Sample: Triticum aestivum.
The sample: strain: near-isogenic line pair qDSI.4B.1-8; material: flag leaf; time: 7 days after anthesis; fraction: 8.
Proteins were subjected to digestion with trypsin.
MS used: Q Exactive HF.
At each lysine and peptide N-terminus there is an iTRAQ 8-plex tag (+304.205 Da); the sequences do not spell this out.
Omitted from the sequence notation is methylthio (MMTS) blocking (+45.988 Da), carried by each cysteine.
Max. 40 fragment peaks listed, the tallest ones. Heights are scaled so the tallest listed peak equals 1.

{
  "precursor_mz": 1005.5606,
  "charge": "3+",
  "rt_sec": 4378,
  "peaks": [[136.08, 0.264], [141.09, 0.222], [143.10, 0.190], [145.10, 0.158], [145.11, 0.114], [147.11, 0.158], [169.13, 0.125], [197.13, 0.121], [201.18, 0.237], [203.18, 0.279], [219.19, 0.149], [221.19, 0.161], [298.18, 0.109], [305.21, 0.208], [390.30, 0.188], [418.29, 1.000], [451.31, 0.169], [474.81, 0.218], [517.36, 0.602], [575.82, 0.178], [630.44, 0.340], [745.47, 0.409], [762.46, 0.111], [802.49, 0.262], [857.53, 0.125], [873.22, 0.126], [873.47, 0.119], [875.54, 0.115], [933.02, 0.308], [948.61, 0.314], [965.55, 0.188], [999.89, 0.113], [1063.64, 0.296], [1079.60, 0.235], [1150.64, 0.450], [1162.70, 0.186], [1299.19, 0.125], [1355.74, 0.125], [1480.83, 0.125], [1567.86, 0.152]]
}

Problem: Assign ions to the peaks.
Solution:
y1 +K 451.31
y5 948.61
y5(2+) 474.81
y6 +D 1063.64
y7 +V 1162.70
y10 +GNF 1480.83
y11 +S 1567.86
y14(2+) +PVT 933.02
y21(2+) 1299.19
b1 +I 418.29
b2 +V 517.36
b3 +L 630.44
b4 +D 745.47
b5 +G 802.49
b6 +Y 965.55
b7 +N 1079.60
b8 +A 1150.64
a1 390.30
precursor-NH3(3+) 999.89
internal-PV-CO 169.13
internal-PV 197.13
internal-PVT 298.18
immonium Y 136.08

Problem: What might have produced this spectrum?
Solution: IVLDGYNAPVTSGNFVDLVERK 99%

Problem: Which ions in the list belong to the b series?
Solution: b1, b2, b3, b4, b5, b6, b7 and b8.